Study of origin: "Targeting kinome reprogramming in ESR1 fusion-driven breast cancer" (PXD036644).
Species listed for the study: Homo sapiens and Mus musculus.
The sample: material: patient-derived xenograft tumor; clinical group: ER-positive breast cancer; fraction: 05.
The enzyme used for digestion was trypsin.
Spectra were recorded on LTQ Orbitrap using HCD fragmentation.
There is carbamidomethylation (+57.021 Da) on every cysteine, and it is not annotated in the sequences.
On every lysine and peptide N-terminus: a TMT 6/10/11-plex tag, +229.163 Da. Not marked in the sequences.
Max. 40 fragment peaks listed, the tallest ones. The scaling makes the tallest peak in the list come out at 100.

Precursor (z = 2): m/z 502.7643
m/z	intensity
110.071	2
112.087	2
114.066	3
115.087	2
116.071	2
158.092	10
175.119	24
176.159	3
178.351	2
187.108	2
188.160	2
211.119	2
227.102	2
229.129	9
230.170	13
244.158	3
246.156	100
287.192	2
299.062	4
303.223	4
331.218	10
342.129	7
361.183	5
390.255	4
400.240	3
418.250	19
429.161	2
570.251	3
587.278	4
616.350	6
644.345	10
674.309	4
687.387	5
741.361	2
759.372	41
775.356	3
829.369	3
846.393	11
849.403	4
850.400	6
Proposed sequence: TSPEDAR
Confidence: 99%
Modifications: only the fixed ones | Chemical formula: C38[13C]4H70N11[15N]O16 | Theoretical neutral mass: 1003.5137 Da | Backbone bonds with an ion: 5 of 6 | Protein match: Ceramide-1-phosphate transfer protein (CPTP, Q5TA50) | Location: 127-133 | Species: Homo sapiens | Measured neutral mass: 1003.514 Da
Peak identities: 112.087 -> immonium R-NH3, 158.092 -> y1-NH3, 175.119 -> y1, 227.102 -> int PE, 229.129 -> y2-NH3, 230.170 -> cleaved tag, 246.156 -> y2, 303.223 -> a1, 331.218 -> b1, 342.129 -> int PED, 361.183 -> y3, 390.255 -> a2, 400.240 -> b2-H2O, 418.250 -> b2, 429.161 -> int SPED, 570.251 -> y5-NH3, 587.278 -> y5, 616.350 -> a4, 644.345 -> b4, 674.309 -> y6, 741.361 -> b5-H2O, 759.372 -> b5